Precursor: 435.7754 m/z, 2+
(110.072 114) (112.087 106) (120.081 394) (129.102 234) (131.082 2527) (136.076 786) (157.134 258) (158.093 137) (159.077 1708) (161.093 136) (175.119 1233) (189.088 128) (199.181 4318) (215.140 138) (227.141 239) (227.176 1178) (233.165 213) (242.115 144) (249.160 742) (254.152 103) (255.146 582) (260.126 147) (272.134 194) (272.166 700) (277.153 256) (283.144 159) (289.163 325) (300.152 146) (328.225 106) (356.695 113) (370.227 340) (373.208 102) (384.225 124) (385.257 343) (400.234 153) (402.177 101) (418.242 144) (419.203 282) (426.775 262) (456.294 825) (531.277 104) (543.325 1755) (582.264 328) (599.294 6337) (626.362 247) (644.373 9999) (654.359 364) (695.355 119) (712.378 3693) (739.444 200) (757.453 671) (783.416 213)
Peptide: LITSALPR
Probability correct: 0.99
Modifications: none | Theoretical neutral mass: 869.5335 Da | Matched intensity: 63% | Backbone bonds with an ion: 6 of 7 | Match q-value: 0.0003 | From protein: Large ribosomal subunit protein uL5 (rplE, F0RF04) | Position in protein: 106-113 | Precursor neutral mass: 869.536 Da | Order taken from the database: L6-P7
Peak identities:
| m/z | ion |
|---|---|
| 175.119 | y(1)+ |
| 385.257 | y(3)+ |
| 456.294 | y(4)+ |
| 543.325 | y(5)+ |
| 272.166 | y(5)++ |
| 644.373 | y(6)+ |
| 757.453 | y(7)+ |
| 227.176 | b(2)+ |
| 328.225 | b(3)+ |
| 158.093 | y(1)-NH3+ |
| 255.146 | y(2)-NH3+ |
| 626.362 | y(6)-H2O+ |
| 739.444 | y(7)-H2O+ |
| 370.227 | y(7)-H2O++ |
| 199.181 | a(2)+ |
| 131.082 | int(SA-CO) |
| 159.077 | int(SA) |
| 161.093 | int(TS-CO) |
| 189.088 | int(TS) |
| 215.140 | int(IT) |
| 242.115 | int(TSA-H2O) |
| 260.126 | int(TSA) |
| 373.208 | int(ITSA) |
| 112.087 | imm. R-NH3 |

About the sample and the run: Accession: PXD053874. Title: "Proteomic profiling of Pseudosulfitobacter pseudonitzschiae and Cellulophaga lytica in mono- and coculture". The study's record names Cellulophaga lytica and Pseudosulfitobacter pseudonitzschiae. Sample conditions: material: cells from agar colonies; medium: RMAR agar (1.2% agar). Digestion of the proteins employed trypsin. MS/MS on Orbitrap Exploris 480, fragmentation by HCD.